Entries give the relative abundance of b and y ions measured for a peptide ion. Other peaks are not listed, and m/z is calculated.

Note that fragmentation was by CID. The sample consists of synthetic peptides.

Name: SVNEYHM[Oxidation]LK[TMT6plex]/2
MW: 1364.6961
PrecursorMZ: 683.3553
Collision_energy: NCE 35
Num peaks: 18
301.151 12 b3
365.661 5 b6++
376.276 67 y1
387.231 27 y4++
430.193 18 b4
468.762 45 y5++
489.360 65 y2
533.284 25 y6++
590.305 100 y7++
593.257 20 b5
636.395 90 y3
639.839 35 y8++
730.315 52 b6
773.454 100 y4
877.351 43 b7
936.517 30 y5
990.435 27 b8
1065.560 2 y6

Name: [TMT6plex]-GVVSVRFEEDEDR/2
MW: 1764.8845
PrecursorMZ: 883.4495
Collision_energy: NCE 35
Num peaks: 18
290.146 11 y2
386.260 11 b2
419.188 28 y3
534.215 11 y4
663.258 11 y5
671.429 94 b5
674.359 22 b10++
738.880 6 b11++
796.394 100 b12++
827.530 6 b6
939.369 6 y7
1095.470 6 y8
1103.641 17 b8
1194.539 17 y9
1232.684 17 b9
1347.711 67 b10
1476.753 17 b11
1591.780 50 b12

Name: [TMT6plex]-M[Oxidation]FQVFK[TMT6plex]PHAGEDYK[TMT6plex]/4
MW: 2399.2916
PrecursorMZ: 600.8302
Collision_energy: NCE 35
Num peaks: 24
376.276 29 y1
377.206 10 b1
456.237 14 y6++
497.285 48 b8+++
520.964 38 b9+++
524.274 5 b2
539.339 43 y2
539.971 24 b10+++
550.640 10 y10+++
573.293 48 y8++
582.985 29 b11+++
583.663 33 y11+++
621.327 67 b12+++
628.367 100 b6++
652.333 5 b3
654.366 33 y3
675.372 19 y13+++
745.423 43 b8++
751.401 10 b4
751.922 10 y9++
783.409 10 y4
825.456 14 y10++
840.430 33 y5
911.467 19 y6

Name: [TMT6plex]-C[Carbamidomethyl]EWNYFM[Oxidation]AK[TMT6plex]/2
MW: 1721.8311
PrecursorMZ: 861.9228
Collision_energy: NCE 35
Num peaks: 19
376.276 100 y1
390.201 34 b1
447.313 34 y2
452.744 1 y5++
519.243 80 b2
594.348 13 y3
602.805 7 y7++
667.326 4 y8++
705.323 77 b3
741.417 34 y4
819.366 89 b4
904.480 16 y5
982.429 85 b5
1018.523 29 y6
1129.497 56 b6
1204.602 49 y7
1276.533 23 b7
1333.645 16 y8
1347.570 20 b8

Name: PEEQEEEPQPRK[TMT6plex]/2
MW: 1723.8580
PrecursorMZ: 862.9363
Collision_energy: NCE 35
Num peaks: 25
356.145 14 b3
376.276 19 y1
484.204 19 b4
492.295 13 y6++
532.377 22 y2
556.817 18 y7++
613.246 26 b5
621.338 3 y8++
629.430 22 y3
675.302 8 b11++
685.367 45 y9++
742.289 20 b6
749.889 62 y10++
757.488 14 y4
814.410 100 y11++
871.332 8 b7
968.384 2 b8
983.584 26 y6
1096.443 9 b9
1112.626 23 y7
1193.496 3 b10
1241.669 15 y8
1349.597 13 b11
1369.727 2 y9
1498.770 2 y10

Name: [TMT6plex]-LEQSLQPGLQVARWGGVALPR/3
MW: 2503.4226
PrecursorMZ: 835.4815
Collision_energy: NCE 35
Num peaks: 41
272.172 7 y2
335.206 2 y7++
343.254 19 b1
385.256 3 y3
428.245 2 y8++
456.293 7 y4
472.297 27 b2
506.296 1 y9++
555.361 2 y5
591.349 3 y11++
600.355 16 b3
612.383 6 y6
655.378 8 y12++
669.404 21 y7
687.387 21 b4
740.431 5 y14++
788.957 70 y15++
800.472 31 b5
825.480 16 b13++
852.986 21 y16++
855.484 29 y8
909.529 24 y17++
918.520 5 b14++
928.530 86 b6
947.031 5 b15++
953.044 23 y18++
975.542 20 b16++
1011.585 11 y9
1017.074 80 y19++
1025.583 31 b7
1060.594 77 b18++
1081.595 100 y20++
1082.604 25 b8
1117.136 66 b19++
1165.663 38 b20++
1181.690 2 y11
1195.688 7 b9
1309.749 1 y12
1323.747 3 b10
1422.815 2 b11
1493.853 2 b12

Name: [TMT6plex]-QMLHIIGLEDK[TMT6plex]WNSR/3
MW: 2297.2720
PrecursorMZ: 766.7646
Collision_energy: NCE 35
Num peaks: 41
262.151 1 y2
358.229 12 b1
370.210 33 b4++
376.194 10 y3
426.752 14 b5++
460.269 100 y5++
483.294 4 b6++
489.269 19 b2
511.805 12 b7++
517.783 15 y6++
562.273 10 y4
568.347 2 b8++
582.304 3 y7++
602.353 35 b3
632.868 5 b9++
638.846 3 y8++
667.357 15 y9++
690.381 6 b10++
723.899 18 y10++
739.412 28 b4
780.441 12 y11++
848.970 23 y12++
852.496 15 b5
869.010 5 b11++
905.512 15 y13++
919.531 12 y5
962.050 6 b12++
965.580 9 b6
971.033 30 y14++
1019.071 6 b13++
1022.602 4 b7
1034.558 19 y6
1062.587 28 b14++
1135.686 2 b8
1163.601 5 y7
1264.729 4 b9
1276.685 2 y8
1333.706 15 y9
1379.755 29 b10
1446.790 11 y10
1559.874 3 y11

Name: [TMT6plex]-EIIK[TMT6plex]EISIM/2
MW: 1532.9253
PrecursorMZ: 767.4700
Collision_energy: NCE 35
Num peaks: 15
359.213 9 b1
471.823 7 b4++
472.297 14 b2
536.344 35 b5++
585.381 7 b3
592.301 1 y5
592.886 63 b6++
636.402 100 b7++
692.944 52 b8++
942.639 2 b4
949.559 8 y6
1062.643 6 y7
1071.681 2 b5
1175.727 7 y8
1184.766 2 b6

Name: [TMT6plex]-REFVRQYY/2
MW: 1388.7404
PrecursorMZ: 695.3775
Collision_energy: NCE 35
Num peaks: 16
345.145 2 y2
386.271 6 b1
438.224 6 y6++
459.280 6 b5++
473.203 1 y3
502.745 2 y7++
515.314 8 b2
523.309 5 b6++
604.841 24 b7++
629.304 100 y4
662.382 5 b3
728.373 1 y5
761.451 2 b4
875.441 9 y6
917.552 2 b5
1004.484 8 y7

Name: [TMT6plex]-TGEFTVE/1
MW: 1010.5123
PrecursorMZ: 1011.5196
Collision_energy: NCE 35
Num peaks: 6
331.218 5 b1
388.239 5 b2
517.282 46 b3
664.350 45 b4
765.398 100 b5
864.466 99 b6

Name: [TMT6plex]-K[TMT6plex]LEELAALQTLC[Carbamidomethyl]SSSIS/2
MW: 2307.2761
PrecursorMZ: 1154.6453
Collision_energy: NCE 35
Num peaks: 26
480.230 10 y5
587.428 14 b1
640.261 5 y6
663.924 41 b8++
700.512 9 b2
727.953 90 b9++
753.345 3 y7
778.477 71 b10++
829.555 24 b3
835.019 28 b11++
854.392 3 y8
915.034 53 b12++
958.597 72 b4
982.451 7 y9
1002.066 43 b14++
1045.582 53 b15++
1071.681 48 b5
1095.535 5 y10
1102.124 40 b16++
1142.719 29 b6
1213.756 90 b7
1326.840 100 b8
1454.898 71 b9
1555.946 21 b10
1669.030 21 b11
1829.061 3 b12

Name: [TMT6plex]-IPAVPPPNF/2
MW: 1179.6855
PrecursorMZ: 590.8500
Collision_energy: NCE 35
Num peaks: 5
343.254 2 b1
474.235 2 y4
571.287 90 y5
610.413 100 b4
707.465 2 b5

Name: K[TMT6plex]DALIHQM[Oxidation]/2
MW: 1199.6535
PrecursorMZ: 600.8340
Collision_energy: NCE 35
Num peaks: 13
294.112 9 y2
329.173 1 y5++
385.752 3 b5++
431.171 32 y3
454.282 34 b6++
473.292 23 b2
518.311 100 b7++
544.329 14 b3
657.413 18 b4
728.376 13 y6
770.497 71 b5
907.556 34 b6
1035.615 5 b7

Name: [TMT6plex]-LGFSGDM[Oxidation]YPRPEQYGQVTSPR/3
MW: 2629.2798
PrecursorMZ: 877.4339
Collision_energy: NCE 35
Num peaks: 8
798.390 11 b12++
806.425 100 b6
862.419 22 b13++
912.939 56 y15++
1035.522 11 y9
1036.491 22 b16++
1144.524 22 y20++
1261.617 11 y11